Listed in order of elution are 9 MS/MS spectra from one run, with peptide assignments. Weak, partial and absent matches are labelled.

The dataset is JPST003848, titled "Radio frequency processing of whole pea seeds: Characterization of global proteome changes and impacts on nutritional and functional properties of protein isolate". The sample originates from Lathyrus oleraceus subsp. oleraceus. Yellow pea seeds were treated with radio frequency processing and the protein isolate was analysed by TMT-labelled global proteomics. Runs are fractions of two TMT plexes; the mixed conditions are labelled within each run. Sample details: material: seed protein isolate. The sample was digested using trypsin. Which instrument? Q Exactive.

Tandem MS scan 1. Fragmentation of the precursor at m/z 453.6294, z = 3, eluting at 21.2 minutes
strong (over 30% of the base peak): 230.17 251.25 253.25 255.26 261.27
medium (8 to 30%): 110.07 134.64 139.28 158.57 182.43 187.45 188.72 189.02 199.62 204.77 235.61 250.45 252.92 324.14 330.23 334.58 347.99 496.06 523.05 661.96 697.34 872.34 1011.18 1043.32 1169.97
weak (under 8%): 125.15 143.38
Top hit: unidentified

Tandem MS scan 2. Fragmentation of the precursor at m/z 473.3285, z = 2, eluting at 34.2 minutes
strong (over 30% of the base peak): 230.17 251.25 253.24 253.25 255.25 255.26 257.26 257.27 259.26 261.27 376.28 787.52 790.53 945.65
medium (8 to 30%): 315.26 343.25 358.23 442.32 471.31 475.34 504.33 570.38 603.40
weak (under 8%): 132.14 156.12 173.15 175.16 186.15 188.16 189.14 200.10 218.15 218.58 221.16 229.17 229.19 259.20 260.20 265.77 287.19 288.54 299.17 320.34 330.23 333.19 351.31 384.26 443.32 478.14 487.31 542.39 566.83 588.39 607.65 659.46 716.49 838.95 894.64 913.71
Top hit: unidentified

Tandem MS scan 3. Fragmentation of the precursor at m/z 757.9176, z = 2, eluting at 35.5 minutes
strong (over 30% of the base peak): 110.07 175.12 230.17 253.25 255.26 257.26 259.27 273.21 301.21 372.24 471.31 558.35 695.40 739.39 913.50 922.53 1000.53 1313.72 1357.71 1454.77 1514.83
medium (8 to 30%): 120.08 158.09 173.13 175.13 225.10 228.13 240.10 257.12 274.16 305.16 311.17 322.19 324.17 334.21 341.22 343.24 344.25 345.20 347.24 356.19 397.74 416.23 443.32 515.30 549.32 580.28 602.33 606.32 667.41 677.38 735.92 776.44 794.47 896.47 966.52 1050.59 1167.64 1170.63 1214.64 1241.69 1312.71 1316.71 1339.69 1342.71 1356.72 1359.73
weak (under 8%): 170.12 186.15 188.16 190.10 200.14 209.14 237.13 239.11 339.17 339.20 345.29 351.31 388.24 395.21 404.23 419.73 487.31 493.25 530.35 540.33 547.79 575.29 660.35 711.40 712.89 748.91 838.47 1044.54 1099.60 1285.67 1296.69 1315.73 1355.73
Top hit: no peptide assigned

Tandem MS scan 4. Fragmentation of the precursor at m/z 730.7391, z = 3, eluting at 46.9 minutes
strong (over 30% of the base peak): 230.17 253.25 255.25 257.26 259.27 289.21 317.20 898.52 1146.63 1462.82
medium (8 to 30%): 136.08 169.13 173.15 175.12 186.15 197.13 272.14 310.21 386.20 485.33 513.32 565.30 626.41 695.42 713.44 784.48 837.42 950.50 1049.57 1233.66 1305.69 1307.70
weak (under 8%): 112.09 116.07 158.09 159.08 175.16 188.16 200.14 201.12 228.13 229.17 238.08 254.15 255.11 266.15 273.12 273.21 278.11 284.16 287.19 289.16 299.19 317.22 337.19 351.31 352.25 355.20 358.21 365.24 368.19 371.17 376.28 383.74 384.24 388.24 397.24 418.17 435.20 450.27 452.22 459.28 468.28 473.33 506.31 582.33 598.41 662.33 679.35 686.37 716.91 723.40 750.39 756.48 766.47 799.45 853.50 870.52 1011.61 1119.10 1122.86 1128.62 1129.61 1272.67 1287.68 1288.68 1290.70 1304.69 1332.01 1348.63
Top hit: unidentified

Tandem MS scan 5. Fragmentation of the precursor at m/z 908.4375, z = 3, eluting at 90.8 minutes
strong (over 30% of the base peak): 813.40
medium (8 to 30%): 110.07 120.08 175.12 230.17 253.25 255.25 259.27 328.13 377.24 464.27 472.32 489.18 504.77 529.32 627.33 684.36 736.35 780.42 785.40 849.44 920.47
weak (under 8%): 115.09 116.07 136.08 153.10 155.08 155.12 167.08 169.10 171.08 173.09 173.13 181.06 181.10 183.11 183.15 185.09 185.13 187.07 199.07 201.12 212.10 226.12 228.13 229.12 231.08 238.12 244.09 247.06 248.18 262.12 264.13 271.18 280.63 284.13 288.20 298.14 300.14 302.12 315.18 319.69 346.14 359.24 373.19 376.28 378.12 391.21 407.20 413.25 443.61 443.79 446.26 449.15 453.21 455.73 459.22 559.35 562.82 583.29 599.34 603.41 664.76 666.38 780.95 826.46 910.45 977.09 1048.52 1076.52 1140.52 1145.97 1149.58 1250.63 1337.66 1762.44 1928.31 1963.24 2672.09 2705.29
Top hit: [+229.1629]-FSYGEPM[+15.9949]TVESTTQALC[+45.9877]DLALR - high
Peak identities: b5 = 813.40, cleaved tag = 230.17, a5 = 785.40, int. PM[+15.9949]T-H2O = 328.13, y4 = 472.32, b4 = 684.36, y1 = 175.12, b3 = 627.33, immonium F = 120.08, b2 = 464.27, y6 = 736.35, y7 = 849.44, b1 = 377.24, y8 = 920.47, y9 = 1048.52, a3 = 599.34, int. LC[+45.9877]D = 378.12, immonium Y = 136.08, y10 = 1149.58, int. TV = 201.12, y12 = 1337.66, y2-NH3 = 271.18, b8-H2O = 1140.52, int. PM[+15.9949]T = 346.14, y3 = 359.24, b6 = 910.45, int. TV-CO = 173.13, int. ALC[+45.9877]D = 449.15, y11 = 1250.63, int. GEP = 284.13, b2-H2O = 446.26, int. TV-H2O = 183.11, int. GE = 187.07, y2 = 288.20, int. VE = 229.12, int. AL = 185.13

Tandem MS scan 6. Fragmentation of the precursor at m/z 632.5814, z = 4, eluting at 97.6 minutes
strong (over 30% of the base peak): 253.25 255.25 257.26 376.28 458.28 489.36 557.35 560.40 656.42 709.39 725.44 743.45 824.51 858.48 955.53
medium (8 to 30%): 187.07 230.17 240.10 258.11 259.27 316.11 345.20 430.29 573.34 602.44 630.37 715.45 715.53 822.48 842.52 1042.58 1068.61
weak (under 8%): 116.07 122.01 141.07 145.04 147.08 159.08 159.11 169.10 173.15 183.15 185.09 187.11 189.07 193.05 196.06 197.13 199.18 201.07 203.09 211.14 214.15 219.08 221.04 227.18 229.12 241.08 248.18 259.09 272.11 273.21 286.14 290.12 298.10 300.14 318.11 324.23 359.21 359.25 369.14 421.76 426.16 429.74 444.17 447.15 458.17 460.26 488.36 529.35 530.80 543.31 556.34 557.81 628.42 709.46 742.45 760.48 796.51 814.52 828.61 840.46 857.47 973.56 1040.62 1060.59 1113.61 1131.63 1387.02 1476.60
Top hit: [+229.1629]-DLVVSVMSAMGEEQIC[+45.9877]ALK[+229.1629] - high
Peak identities: b5-H2O = 725.44, y1 = 376.28, y2 = 489.36, b5 = 743.45, b3 = 557.35, y4 = 709.39, b4 = 656.42, b6-H2O = 824.51, b2 = 458.28, y3 = 560.40, cleaved tag = 230.17, b6 = 842.52, b1 = 345.20, int. GE = 187.07, y5 = 822.48, b8-H2O = 1042.58, int. EQ-H2O = 240.10, int. EQ = 258.11, int. GEE = 316.11, a2 = 430.29, a5 = 715.45, b7 = 973.56, int. MGE = 318.11, int. MS-H2O = 201.07, int. EE-H2O = 241.08, int. MSA-H2O = 272.11, a3 = 529.35, int. VS-H2O = 169.10, int. SA = 159.08, int. MSA = 290.12, a6 = 814.52, int. GEEQ = 444.17, int. EE = 259.09, int. C[+45.9877]A-CO = 193.05, int. MGEE = 447.15, int. GEE-H2O = 298.10, int. MG = 189.07, int. VS-CO = 159.11, b9-H2O = 1113.61, int. VS = 187.11, a4 = 628.42, int. C[+45.9877]A = 221.04, int. MS = 219.08, b9 = 1131.63, b8 = 1060.59, int. AM = 203.09, int. SA-H2O = 141.07, y1-NH3 = 359.25

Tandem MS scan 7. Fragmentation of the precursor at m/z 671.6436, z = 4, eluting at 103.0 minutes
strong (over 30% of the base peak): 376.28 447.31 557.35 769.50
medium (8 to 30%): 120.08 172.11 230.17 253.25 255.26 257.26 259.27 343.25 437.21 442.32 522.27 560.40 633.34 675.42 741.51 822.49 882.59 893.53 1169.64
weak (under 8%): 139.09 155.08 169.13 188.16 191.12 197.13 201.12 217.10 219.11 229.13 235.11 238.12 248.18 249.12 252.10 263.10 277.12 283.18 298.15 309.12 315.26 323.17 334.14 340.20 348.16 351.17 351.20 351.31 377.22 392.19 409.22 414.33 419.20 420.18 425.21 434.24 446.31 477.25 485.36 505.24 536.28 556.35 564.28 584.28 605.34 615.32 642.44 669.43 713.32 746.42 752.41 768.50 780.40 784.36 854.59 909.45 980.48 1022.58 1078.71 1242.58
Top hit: unidentified

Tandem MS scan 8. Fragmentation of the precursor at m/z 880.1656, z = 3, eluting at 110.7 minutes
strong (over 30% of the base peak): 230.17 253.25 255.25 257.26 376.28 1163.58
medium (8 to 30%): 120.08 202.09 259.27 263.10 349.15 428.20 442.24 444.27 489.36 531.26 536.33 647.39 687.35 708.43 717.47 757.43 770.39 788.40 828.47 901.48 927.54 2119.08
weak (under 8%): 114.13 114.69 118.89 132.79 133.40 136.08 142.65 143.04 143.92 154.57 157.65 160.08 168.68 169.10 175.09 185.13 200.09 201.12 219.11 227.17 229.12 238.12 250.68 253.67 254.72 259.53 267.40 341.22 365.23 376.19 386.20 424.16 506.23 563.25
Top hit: [+229.1629]-VDQDTLFDLILAANYLDIK[+229.1629] - high
Molecular formula: C116[13C]8H198N24[15N]2O36; Matched intensity: 44%
Peak identities: b8 = 1163.58, y1 = 376.28, cleaved tag = 230.17, b5-H2O = 770.39, immonium F = 120.08, y2 = 489.36, b6 = 901.48, b5 = 788.40, b2 = 444.27, y4 = 717.47, b4 = 687.35, int. ANY = 349.15, int. LFD = 376.19, int. NYLD = 506.23, immonium Y = 136.08

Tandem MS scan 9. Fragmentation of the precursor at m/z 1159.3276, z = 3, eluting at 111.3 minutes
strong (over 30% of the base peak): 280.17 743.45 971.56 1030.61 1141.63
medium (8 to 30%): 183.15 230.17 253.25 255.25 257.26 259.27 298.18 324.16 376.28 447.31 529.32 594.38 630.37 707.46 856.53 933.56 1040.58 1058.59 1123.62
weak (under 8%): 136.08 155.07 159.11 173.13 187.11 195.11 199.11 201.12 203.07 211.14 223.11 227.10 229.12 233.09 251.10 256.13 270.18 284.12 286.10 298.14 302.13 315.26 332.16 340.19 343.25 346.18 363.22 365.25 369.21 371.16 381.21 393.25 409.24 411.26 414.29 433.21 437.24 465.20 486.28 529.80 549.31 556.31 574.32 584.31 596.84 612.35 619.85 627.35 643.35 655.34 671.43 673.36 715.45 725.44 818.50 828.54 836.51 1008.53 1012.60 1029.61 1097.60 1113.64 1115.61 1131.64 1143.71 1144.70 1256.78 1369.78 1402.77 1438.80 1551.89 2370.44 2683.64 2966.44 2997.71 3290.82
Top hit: [+229.1629]-IADTILDSTPLSIYSVDSVLLPPELFAK[+229.1629] - very high
Molecular formula: C156[13C]8H265N31[15N]2O48; Matched intensity: 78%
Peak identities: y7 = 1030.61, b9-H2O = 1141.63, b5 = 743.45, int. PLS-H2O = 280.17, b7 = 971.56, b6 = 856.53, y6 = 933.56, b4 = 630.37, b3 = 529.32, y2 = 447.31, b8 = 1058.59, y3 = 594.38, cleaved tag = 230.17, b8-H2O = 1040.58, y1 = 376.28, int. PLS = 298.18, y4 = 707.46, int. PL-CO = 183.15, int. PPE = 324.16, int. LPPE = 437.24, int. PL = 211.14, int. PE = 227.10, immonium Y = 136.08, y5 = 836.51, b12-H2O = 1438.80, b1 = 343.25, int. PEL = 340.19, int. YS = 251.10, b11 = 1369.78, b5-H2O = 725.44, int. PPELF = 584.31, int. LD = 229.12, b2 = 414.29, int. LS = 201.12, int. SV = 187.11, int. SVD = 302.13, y9 = 1256.78, int. SVD-H2O = 284.12, int. PPELFA = 655.34, a5 = 715.45, int. PLSI = 411.26, int. SV-CO = 159.11, b4-H2O = 612.35, y7-H2O = 1012.60, int. TP = 199.11, a1 = 315.26, int. YSVD = 465.20, int. PP = 195.11, int. LS-CO = 173.13, int. DS = 203.07, y5-H2O = 818.50, int. YS-H2O = 233.09, a6 = 828.54, int. YS-CO = 223.11, int. PLSIY = 574.32, b13-H2O = 1551.89